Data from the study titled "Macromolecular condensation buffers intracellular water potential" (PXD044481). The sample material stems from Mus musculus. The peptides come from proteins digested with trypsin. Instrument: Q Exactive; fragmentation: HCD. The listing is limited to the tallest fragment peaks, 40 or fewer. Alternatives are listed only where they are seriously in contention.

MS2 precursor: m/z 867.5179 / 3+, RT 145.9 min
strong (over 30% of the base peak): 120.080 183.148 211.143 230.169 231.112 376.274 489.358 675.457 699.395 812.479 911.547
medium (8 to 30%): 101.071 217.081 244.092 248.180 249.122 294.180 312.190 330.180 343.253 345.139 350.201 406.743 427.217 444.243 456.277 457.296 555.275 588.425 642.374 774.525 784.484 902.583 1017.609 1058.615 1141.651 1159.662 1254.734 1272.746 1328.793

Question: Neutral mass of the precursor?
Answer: 2599.532 Da, found by subtracting 1.00728 from the m/z and multiplying the difference by 3.

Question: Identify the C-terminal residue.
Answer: Residue: lysine (K).

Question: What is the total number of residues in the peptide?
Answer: Peptide length = 20 residues.

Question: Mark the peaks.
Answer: 376.274 [y1+] | 489.358 [y2+] | 588.425 [y3+] | 675.457 [y4+] | 774.525 [y5+] | 902.583 [y6+] | 1017.609 [y7+] | 1328.793 [y10+] | 343.253 [b1+] | 457.296 [b2+] | 642.374 [b4+] | 699.395 [b5+] | 812.479 [b6+] | 911.547 [b7+] | 1058.615 [b8+] | 1159.662 [b9+] | 1272.746 [b10+] | 1141.651 [b9-H2O+] | 1254.734 [b10-H2O+] | 784.484 [a6+] | 183.148 [int LP-CO] | 211.143 [int LP] | 217.081 [int TD] | 231.112 [int FT-H2O] | 244.092 [int DQ] | 249.122 [int FT] | 294.180 [int TLP-H2O] | 312.190 [int TLP] | 345.139 [int TDQ] | 427.217 [int PLTD] | 555.275 [int PLTDQ] | 101.071 [immonium Q] | 120.080 [immonium F] | 230.169 [whole tag]

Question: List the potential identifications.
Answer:
- (+229.16)-LNGQGLVFTLPLTDQVSVIK(+229.16) (0.99)

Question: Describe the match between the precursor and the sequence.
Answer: Taking 867.5191 as the calculated m/z, the error equals -1.4 ppm.

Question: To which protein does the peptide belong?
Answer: Splicing factor 3A subunit 1 (Sf3a1, Q8K4Z5), residues 720 to 739.

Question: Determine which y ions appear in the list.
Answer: y1, y2, y3, y4, y5, y6, y7 and y10.